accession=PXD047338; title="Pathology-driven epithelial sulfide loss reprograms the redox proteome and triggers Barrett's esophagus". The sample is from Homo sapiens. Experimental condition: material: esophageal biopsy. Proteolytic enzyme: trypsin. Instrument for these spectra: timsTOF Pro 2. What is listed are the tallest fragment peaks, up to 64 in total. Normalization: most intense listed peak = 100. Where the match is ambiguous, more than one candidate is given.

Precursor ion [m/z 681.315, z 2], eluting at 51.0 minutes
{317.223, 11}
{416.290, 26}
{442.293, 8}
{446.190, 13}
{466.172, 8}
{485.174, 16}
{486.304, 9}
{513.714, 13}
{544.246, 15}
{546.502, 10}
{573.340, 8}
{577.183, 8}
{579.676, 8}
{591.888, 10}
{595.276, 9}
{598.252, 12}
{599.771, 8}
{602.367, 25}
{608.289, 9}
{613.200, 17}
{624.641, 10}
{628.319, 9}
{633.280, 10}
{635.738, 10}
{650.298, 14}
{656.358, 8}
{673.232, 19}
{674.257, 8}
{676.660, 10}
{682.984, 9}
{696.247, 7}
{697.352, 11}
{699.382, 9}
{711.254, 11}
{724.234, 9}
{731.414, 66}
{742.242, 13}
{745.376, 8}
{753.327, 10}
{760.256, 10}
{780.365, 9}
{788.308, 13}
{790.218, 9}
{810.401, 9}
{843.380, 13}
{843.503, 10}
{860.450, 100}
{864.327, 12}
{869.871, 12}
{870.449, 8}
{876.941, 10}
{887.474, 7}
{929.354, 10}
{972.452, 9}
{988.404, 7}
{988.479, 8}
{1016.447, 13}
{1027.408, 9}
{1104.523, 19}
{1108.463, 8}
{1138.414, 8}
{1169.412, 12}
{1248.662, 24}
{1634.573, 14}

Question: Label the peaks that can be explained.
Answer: 860.45: y7 | 731.41: y6 | 416.29: y4 | 602.37: y5 | 1104.52: y9 | 613.20: b6-H2O | 544.25: y9-NH3 2+ | 742.24: b7-H2O | 317.22: y3 | 760.26: b7 | 608.29: y11-NH3 2+ | 972.45: y8-NH3 | 1027.41: b9-H2O

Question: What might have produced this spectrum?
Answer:
  EGADEEEWVVAK (99%)

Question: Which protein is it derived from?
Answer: EH domain-containing protein 4 (EHD4, Q9H223), residues 435 to 446.

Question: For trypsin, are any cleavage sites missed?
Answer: No missed cleavages.